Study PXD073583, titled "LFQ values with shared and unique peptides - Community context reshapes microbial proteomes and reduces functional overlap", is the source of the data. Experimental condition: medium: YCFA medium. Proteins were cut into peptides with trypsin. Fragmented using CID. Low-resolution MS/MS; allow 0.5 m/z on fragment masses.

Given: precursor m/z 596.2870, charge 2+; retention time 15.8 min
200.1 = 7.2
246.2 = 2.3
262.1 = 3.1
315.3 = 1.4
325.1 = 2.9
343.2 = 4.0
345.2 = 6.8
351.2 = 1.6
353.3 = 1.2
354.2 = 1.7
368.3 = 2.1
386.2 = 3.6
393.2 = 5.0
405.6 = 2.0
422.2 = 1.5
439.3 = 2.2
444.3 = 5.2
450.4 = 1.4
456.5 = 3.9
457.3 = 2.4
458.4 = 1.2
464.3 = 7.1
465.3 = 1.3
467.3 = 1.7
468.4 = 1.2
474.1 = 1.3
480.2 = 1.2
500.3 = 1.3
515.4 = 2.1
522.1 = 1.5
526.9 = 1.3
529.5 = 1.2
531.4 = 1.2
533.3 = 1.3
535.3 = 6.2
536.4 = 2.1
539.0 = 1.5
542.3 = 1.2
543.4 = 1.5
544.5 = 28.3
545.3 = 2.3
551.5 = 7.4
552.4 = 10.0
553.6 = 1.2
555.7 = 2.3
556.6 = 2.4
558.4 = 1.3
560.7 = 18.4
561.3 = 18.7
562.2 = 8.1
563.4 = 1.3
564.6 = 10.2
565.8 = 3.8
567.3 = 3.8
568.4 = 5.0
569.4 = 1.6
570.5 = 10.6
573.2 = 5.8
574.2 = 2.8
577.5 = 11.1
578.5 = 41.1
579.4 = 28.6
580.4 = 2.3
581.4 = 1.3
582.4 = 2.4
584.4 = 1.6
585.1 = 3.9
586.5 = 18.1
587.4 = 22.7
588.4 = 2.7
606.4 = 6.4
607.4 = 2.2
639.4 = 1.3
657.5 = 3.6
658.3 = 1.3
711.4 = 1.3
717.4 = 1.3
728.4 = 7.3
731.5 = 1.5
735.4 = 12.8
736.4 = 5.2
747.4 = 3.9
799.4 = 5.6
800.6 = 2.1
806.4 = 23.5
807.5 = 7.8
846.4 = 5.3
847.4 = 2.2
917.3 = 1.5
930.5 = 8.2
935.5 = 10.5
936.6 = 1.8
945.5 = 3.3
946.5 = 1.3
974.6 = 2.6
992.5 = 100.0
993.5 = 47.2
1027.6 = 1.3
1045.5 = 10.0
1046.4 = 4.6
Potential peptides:
- AKGEAEAAAMDK | 0.99
Explained intensity: 49%
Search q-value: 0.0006
Source protein: Flotillin (SAMN02745229_00320, A0A1M5QHN4)
Protein positions: 380-391
Observed mass: 1190.559 Da
Stretches of unproven order: A1-K2
Assignments: 200.1 -> b2 | 262.1 -> y2 | 386.2 -> b4 | 393.2 -> y3 | 439.3 -> b5-H2O | 464.3 -> y4 | 465.3 -> y4 M+1 | 535.3 -> y5 | 536.4 -> y5 M+1 | 568.4 -> b6-H2O | 569.4 -> b6-H2O M+1 | 587.4 -> prec-H2O++ | 606.4 -> y6 | 607.4 -> y6 M+1 | 657.5 -> b7 | 658.3 -> b7 M+1 | 728.4 -> b8 | 735.4 -> y7 | 736.4 -> y7 M+1 | 799.4 -> b9 | 800.6 -> b9 M+1 | 806.4 -> y8 | 807.5 -> y8 M+1 | 930.5 -> b10 | 935.5 -> y9 | 936.6 -> y9 M+1 | 992.5 -> y10 | 993.5 -> y10 M+1 | 1045.5 -> b11 | 1046.4 -> b11 M+1